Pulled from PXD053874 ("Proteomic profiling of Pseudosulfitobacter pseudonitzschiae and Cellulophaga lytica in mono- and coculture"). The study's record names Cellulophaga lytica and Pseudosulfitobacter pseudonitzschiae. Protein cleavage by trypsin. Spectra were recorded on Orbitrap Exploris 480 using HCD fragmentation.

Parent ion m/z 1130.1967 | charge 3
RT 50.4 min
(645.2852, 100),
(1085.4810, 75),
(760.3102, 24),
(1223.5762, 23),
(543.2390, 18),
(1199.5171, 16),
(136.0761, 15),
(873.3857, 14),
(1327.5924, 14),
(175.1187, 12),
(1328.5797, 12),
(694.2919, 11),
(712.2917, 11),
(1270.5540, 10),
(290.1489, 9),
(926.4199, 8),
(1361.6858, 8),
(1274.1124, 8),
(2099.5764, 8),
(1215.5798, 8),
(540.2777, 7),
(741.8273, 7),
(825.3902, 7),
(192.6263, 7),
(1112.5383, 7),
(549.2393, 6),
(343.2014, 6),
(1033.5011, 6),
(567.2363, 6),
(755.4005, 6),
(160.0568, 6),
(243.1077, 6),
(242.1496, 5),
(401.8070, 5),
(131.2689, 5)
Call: GSYATSYITPSLNQLFGNFGANPDLDPEEDR, 90%
Modifications: none | Mass error: +4.5 ppm | Intensity explained: 78% | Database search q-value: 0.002 | From protein: TonB-dependent receptor plug (Celly_0153, F0RGG3) | Protein positions: 414-444 | Measured neutral mass: 3387.568 Da | Cleavage: one end was not made by the enzyme | Order taken from the database: G1-S6, Y7-F19, P23-D24, P27-E29
Peaks accounted for:
136.0761 → imm(Y)
175.1187 → y1
242.1496 → internal QL
243.1077 → internal NQ
290.1489 → y2
540.2777 → internal PSLNQ
543.2390 → y9 2+
549.2393 → b6-H2O
567.2363 → b6
645.2852 → y5
712.2917 → b7-H2O
760.3102 → y6
825.3902 → b8-H2O
873.3857 → y7
926.4199 → b9-H2O
1085.4810 → y9
1199.5171 → y10
1223.5762 → b12-H2O
1270.5540 → y11
1327.5924 → y12